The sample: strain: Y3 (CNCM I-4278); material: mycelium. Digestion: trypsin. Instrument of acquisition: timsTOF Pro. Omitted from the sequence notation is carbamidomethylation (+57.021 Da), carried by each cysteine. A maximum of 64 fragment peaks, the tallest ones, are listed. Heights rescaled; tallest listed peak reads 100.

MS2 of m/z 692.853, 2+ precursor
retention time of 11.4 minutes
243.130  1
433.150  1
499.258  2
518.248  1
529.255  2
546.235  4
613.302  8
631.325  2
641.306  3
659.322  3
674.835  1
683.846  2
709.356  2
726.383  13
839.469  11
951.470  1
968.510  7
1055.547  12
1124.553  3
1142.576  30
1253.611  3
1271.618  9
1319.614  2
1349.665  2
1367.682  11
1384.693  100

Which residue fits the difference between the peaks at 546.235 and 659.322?
The match is leucine or isoleucine (L/I): gap 113.087, residue mass 113.084.

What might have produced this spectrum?
LESSEIINHNTK - 0.99

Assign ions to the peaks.
243.130 (b2), 499.258 (y4), 546.235 (b5), 613.302 (y5), 631.325 (a6), 641.306 (b6-H2O), 659.322 (b6), 683.846 (precursor-H2O^2), 709.356 (y6-NH3), 726.383 (y6), 839.469 (y7), 968.510 (y8), 1055.547 (y9), 1124.553 (y10-H2O), 1142.576 (y10), 1253.611 (y11-H2O), 1271.618 (y11), 1384.693 (precursor)